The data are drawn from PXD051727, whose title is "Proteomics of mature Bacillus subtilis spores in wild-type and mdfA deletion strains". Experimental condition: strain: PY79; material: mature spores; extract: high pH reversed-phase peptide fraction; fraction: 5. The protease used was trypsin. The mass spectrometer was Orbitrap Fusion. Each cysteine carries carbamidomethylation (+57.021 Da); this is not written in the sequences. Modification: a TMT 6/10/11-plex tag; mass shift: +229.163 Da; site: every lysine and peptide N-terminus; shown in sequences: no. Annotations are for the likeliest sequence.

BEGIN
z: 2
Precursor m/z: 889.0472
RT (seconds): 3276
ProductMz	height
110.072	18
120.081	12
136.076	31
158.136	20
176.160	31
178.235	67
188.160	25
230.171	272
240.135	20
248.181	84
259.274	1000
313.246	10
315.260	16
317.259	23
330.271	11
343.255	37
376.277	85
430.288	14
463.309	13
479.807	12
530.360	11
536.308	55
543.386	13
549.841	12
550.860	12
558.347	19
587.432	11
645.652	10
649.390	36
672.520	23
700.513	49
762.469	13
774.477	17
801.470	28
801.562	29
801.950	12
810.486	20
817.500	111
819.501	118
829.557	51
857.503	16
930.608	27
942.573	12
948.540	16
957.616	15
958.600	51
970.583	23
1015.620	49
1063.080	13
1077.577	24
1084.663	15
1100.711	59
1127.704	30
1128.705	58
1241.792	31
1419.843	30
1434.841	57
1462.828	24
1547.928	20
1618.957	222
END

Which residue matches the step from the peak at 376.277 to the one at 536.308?
The residue matching the gap of 160.031 is cysteine (C) with carbamidomethylation, residue mass 160.031.

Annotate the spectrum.
376.277 (y1 +K), 536.308 (y2 +C), 649.390 (y3 +L), 762.469 (y4 +L), 819.501 (y5 +G), 948.540 (y6 +E), 1077.577 (y7 +E), 1434.841 (y8 +K), 343.255 (b1 +L), 700.513 (b2 +K), 829.557 (b3 +E), 958.600 (b4 +E), 479.807 (b4(2+)), 1015.620 (b5 +G), 1128.705 (b6 +L), 1241.792 (b7 +L), 315.260 (a1), 672.520 (a2), 801.562 (a3), 930.608 (a4), 1100.711 (a6), 230.171 (cleaved tag)

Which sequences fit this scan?
LKEEGLLCK
Certainty: very strong, 99%
Competing matches: none found

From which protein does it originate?
Ornithine aminotransferase (rocD, P38021), residues 359 to 367.